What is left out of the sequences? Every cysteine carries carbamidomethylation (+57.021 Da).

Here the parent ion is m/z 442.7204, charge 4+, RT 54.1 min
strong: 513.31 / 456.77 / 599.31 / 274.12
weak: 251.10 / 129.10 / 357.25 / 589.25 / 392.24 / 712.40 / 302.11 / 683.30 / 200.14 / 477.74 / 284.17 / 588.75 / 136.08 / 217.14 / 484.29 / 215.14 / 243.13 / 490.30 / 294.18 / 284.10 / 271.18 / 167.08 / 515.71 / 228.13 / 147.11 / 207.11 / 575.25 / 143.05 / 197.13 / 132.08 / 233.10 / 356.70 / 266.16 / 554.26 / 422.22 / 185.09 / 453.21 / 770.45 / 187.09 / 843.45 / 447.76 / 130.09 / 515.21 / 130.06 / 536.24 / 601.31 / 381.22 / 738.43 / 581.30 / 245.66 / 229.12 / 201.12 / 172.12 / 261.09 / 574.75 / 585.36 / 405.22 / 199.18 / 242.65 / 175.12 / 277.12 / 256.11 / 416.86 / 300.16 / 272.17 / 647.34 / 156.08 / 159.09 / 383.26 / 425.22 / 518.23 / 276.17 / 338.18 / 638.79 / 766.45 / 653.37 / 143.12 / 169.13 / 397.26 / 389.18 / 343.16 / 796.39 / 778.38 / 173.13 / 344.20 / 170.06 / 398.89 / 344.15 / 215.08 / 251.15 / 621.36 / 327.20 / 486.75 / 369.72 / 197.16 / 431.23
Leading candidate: DYKFEIEMIDSLHK, 99%
Molecular formula: C80H122N18O25S; Monoisotopic mass: 1766.8549 Da; Bonds covered: 10 of 13; Source protein: Eukaryotic translation initiation factor 3 subunit E (PSYICH_LOCUS14925, A0A9P0D885); Protein positions: 121-134; Species: Psylliodes chrysocephalus
Peaks accounted for: 599.31 [y5], 251.10 [a2], 129.10 [y1-H2O], 712.40 [y6], 683.30 [b5], 477.74 [y8-H2O++], 284.17 [y2], 136.08 [Imm-Y], 484.29 [y4], 147.11 [y1], 356.70 [y6++], 266.16 [y2-H2O], 554.26 [b4], 422.22 [y7++], 453.21 [int. DSLH], 843.45 [y7], 130.09 [y1-NH3], 536.24 [b4-H2O], 581.30 [y5-H2O], 261.09 [b2-H2O], 405.22 [int. KFE], 242.65 [y4++], 300.16 [y5++], 338.18 [int. SLH], 397.26 [y3], 389.18 [b3-H2O], 796.39 [b6], 778.38 [b6-H2O], 486.75 [y8++]

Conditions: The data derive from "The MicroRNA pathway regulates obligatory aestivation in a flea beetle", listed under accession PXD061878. Species of origin: Psylliodes chrysocephalus. Sample conditions: material: whole body, adult females (pool of 4). The protease here was trypsin. MS2 spectra: HCD, acquired on Q Exactive.